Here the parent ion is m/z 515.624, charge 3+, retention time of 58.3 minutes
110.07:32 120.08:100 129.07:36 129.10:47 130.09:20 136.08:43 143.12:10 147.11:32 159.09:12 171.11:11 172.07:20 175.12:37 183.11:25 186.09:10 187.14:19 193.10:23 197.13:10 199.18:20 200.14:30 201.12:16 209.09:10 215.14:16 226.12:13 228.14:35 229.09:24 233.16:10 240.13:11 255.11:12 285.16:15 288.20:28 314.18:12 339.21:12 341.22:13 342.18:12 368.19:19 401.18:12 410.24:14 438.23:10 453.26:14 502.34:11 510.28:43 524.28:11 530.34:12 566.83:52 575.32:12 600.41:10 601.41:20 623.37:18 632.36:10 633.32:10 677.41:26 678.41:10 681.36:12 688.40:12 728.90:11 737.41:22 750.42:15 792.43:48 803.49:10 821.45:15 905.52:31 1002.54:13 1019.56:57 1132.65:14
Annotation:
- y1 +R, 175.12
- y2 +L, 288.20
- y4 +NK, 530.34
- y5 +F, 677.41
- y5 2+, 339.21
- y6 +D, 792.43
- y7 +L, 905.52
- y7 2+, 453.26
- y8 +N, 1019.56
- y8 2+, 510.28
- y9 +L, 1132.65
- y9 2+, 566.83
- y10 2+ +L, 623.37
- y13 2+ +GGN, 737.41
- b2 +AG, 129.07
- b3 +G, 186.09
- y3-NH3 2+, 200.14
- y8-NH3, 1002.54
- y13-NH3 2+, 728.90
- internal-GN, 172.07
- internal-NL, 228.14
- internal-GGN, 229.09
- internal-GNL, 285.16
- internal-NLL, 341.22
- internal-GGNL, 342.18
- imm F, 120.08
Proposed peptide: AGGNLLNLDFNKLR
Confidence: 0.70
Close rivals: AGGNILNLDFNKLR (0.30)
Observed mass: 1543.850 Da

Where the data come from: The sample is from Maribacter sp. MAR_2009_72. Conditions of this sample: strain: MAR_2009_72 (DSM 29384); material: cells; medium: HaHa_100V with 0.3 g/L casamino acids; treatment: galactose; dose: 2 g/L; time: harvest at OD600 0.25. Proteolysis was carried out with trypsin. Acquired on Q Exactive HF with HCD.